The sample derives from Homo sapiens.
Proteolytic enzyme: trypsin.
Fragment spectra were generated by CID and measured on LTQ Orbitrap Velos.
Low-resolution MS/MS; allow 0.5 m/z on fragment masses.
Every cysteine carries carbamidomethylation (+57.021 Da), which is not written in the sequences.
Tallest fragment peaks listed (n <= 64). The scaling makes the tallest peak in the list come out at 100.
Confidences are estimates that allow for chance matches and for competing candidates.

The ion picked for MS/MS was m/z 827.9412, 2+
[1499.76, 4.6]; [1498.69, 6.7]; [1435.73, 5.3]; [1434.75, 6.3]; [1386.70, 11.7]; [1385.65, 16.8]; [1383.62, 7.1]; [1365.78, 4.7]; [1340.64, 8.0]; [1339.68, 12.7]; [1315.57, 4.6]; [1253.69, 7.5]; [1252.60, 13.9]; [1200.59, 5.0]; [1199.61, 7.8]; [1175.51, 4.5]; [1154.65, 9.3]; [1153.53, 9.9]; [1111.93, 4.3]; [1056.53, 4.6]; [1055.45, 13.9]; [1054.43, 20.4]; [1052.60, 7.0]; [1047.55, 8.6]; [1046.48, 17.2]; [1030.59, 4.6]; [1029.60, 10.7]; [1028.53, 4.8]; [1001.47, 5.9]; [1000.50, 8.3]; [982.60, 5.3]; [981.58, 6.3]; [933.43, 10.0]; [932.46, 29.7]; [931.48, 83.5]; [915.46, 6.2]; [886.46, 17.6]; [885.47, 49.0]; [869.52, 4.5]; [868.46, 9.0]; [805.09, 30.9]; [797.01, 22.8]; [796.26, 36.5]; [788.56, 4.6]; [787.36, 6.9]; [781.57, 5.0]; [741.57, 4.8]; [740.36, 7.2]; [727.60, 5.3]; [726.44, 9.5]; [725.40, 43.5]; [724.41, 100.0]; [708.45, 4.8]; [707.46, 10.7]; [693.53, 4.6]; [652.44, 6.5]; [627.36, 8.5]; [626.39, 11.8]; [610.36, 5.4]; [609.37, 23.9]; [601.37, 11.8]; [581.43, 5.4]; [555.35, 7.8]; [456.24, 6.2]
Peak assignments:
601.37 y5
787.36 y7 +GE
931.48 y9 +GS
1046.48 y10 +D
1175.51 y11 +E
1385.65 y13 +PI
693.53 y13^2+
1498.69 y14 +I
609.37 b5
724.41 b6 +D
868.46 b8 +GS
1054.43 b10 +GE
1153.53 b11 +V
1252.60 b12 +V
1365.78 b13 +L
1028.53 y10-H2O
707.46 b6-NH3
581.43 a5
610.36 b5 13C
708.45 b6-NH3 13C
725.40 b6 13C
869.52 b8 13C
932.46 y9 13C
1047.55 y10 13C
1055.45 b10 13C
1253.69 b12 13C
1386.70 y13 13C
1499.76 y14 13C
Candidates:
1. RIPIEDGSGEVVLS[Formyl]R (strong, 85%)
2. none of these (very weak, 15%)
Modifications: formylation on S14 | Chemical formula: C70H119N21O25 | Matched intensity: 57% | Cleavages seen: 10 of 14 | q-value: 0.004 | Protein: Complement C3 (C3, P01024) | Species: Homo sapiens | Observed mass: 1653.868 Da | Order taken from the database: P3-I4, G7-S8, G9-E10, S14-R15